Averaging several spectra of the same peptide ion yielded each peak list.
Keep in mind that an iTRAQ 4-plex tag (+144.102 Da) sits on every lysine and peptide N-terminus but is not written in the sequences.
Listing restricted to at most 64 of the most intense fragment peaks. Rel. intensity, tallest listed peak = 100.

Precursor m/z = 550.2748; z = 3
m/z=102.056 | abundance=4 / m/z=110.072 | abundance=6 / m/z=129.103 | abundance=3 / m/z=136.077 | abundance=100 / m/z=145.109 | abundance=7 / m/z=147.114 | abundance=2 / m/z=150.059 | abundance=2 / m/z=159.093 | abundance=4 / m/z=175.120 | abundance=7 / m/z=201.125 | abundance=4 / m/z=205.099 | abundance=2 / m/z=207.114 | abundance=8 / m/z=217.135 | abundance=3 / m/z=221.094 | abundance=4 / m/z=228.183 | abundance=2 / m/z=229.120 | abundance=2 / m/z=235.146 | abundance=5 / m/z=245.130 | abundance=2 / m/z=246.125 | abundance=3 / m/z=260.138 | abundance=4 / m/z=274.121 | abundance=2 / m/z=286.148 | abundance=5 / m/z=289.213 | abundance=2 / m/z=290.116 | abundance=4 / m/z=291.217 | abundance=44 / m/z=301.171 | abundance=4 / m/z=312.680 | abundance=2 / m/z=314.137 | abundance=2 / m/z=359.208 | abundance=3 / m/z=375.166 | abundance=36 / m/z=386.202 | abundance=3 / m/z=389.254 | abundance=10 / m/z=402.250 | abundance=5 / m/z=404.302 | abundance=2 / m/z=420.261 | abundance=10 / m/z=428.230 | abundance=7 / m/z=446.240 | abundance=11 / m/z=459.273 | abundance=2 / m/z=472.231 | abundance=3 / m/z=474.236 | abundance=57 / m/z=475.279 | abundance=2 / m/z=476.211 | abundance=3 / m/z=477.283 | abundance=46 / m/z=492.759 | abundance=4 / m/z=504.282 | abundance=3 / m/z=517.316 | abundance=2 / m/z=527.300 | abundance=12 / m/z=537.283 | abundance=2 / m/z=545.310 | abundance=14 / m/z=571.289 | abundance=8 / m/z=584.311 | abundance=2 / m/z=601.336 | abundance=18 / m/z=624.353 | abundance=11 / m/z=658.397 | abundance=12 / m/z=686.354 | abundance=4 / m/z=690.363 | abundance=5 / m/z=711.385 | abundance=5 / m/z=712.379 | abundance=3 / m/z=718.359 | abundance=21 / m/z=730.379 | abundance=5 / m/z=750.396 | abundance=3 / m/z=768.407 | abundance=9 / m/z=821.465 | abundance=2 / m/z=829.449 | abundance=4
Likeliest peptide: DDVPFYGSFGEK
Est. probability: 0.99
Modified residues: only the fixed ones; Chemical formula: C71[13C]6H109N15[15N]2O23; Theoretical neutral mass: 1647.8024 Da; Backbone bonds with an ion: 11 of 11
Explained peaks:
imm(E): 102.056
imm(Y): 136.077
cleaved tag: 145.109
int(FG): 205.099
int(PF-CO): 217.135
int(YG): 221.094
int(PF): 245.130
b1: 260.138
y1: 291.217
y4++: 312.680
b2: 375.166
y2-H2O: 402.250
y2: 420.261
a3: 446.240
y3-H2O: 459.273
b3: 474.236
y3: 477.283
b4: 571.289
y4: 624.353
a5: 690.363
y5: 711.385
y5 M+1: 712.379
b5: 718.359
y6-H2O: 750.396
y6: 768.407

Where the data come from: Sample organism: Plasmodium falciparum. Fragmentation type: HCD.